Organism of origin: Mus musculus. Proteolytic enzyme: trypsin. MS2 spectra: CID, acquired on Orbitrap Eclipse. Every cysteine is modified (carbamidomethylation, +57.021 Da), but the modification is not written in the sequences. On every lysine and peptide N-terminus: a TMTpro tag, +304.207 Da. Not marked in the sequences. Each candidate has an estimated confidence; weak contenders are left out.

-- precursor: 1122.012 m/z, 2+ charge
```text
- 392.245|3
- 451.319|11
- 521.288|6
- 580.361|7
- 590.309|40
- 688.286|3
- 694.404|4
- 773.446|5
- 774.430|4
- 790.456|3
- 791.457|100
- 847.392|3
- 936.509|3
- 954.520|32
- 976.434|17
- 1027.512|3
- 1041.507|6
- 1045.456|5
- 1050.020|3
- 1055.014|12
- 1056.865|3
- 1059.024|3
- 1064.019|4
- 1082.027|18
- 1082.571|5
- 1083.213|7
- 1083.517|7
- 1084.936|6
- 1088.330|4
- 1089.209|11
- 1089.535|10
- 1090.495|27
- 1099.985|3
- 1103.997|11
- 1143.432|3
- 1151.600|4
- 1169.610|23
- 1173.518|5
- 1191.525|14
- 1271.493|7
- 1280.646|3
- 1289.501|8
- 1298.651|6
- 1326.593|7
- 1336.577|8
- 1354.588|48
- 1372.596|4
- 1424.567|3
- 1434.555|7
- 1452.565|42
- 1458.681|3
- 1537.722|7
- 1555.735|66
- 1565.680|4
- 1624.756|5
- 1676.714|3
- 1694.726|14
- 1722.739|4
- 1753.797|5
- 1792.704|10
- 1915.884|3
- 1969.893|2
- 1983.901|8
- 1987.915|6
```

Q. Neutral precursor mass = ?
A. Evaluating 2 × (m/z − 1.00728) gives 2242.009 Da.

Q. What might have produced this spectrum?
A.
1. SES[Phospho]PCESQYPNEK - very strong

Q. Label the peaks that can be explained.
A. 392.245 b(1), 451.319 y(1), 521.288 b(2), 580.361 y(2), 590.309 b(3)-H3PO4, 688.286 b(3), 694.404 y(3), 773.446 y(4)-H2O, 774.430 y(4)-NH3, 791.457 y(4), 847.392 b(5)-H3PO4, 936.509 y(5)-H2O, 954.520 y(5), 976.434 b(6)-H3PO4, 1082.571 y(6), 1143.432 b(7)-H2O, 1151.600 y(7)-H2O, 1169.610 y(7), 1191.525 b(8)-H3PO4, 1271.493 b(8)-H2O, 1280.646 y(8)-H2O, 1289.501 b(8), 1298.651 y(8), 1354.588 b(9)-H3PO4, 1424.567 a(9), 1434.555 b(9)-H2O, 1452.565 b(9), 1458.681 y(9), 1537.722 y(10)-H2O, 1555.735 y(10), 1565.680 b(11)-H3PO4, 1624.756 y(11)-H3PO4, 1694.726 b(12)-H3PO4, 1722.739 y(11), 1753.797 y(12)-H3PO4, 1792.704 b(12)